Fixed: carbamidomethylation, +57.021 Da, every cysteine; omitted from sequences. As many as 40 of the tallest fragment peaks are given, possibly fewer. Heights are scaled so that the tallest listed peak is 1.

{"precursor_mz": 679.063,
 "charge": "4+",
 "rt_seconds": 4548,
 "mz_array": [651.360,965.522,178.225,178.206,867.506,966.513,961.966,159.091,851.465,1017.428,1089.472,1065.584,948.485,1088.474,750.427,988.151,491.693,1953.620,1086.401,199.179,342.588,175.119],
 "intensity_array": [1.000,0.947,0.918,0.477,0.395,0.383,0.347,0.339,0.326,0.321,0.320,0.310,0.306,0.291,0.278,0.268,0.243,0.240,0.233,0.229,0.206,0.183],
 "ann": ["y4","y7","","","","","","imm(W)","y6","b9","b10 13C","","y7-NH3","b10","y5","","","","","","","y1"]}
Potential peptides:
1. GSEHLNSYEAEWDMVNTVSFK[GG]R	90%
Modifications: a diglycine remnant of ubiquitin on K21; Calculated monoisotopic mass: 2712.2238 Da; Backbone bonds with an ion: 7 of 21; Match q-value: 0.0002; From protein: TBC1 domain family member 15 (TBC1D15, Q8TC07); Species: Homo sapiens; Observed mass: 2712.223 Da; Order not shown by the fragments: G1-E9, E11-V15, S19-K21

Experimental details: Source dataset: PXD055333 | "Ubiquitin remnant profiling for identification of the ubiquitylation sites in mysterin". The sample was taken from Homo sapiens. Sample details: strain: HEK293T; material: cells; genotype: mysterin ATPase mutant (K2426A/K2775A) overexpression; extract: K-ε-GG ubiquitin remnant peptide enrichment. Digestion protease: trypsin. Instrument and fragmentation method: Orbitrap Fusion Lumos, HCD.